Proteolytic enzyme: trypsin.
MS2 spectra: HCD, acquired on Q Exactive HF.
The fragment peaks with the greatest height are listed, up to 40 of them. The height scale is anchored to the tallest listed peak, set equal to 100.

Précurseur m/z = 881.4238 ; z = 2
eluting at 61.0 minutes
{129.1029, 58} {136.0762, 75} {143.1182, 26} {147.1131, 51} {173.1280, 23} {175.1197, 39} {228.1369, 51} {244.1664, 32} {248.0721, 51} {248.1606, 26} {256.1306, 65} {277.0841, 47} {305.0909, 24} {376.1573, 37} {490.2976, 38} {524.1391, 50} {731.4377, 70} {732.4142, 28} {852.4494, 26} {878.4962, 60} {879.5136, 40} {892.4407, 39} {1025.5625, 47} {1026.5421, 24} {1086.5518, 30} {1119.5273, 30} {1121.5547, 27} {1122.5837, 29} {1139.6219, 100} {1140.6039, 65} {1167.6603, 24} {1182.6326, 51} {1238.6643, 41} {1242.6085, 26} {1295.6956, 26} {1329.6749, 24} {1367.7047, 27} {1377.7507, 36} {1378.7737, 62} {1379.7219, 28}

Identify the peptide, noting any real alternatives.
SC[Carbamidomethyl]M[Oxidation]EVNFFGALELTK
Confidence: 0.99

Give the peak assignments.
y1-18 = 129.1029; y1 = 147.1131; b2 = 248.0721; y2 = 248.1606; b4 = 524.1391; y7 = 731.4377; y8 = 878.4962; y9 = 1025.5625; y10-17 = 1122.5837; y10 = 1139.6219; y11 = 1238.6643; y12 = 1367.7047

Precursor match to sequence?
The calculated m/z comes out at 881.4129, for an error of +12.3 ppm.

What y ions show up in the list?
y1, y2, y7, y8, y9, y10, y11 and y12.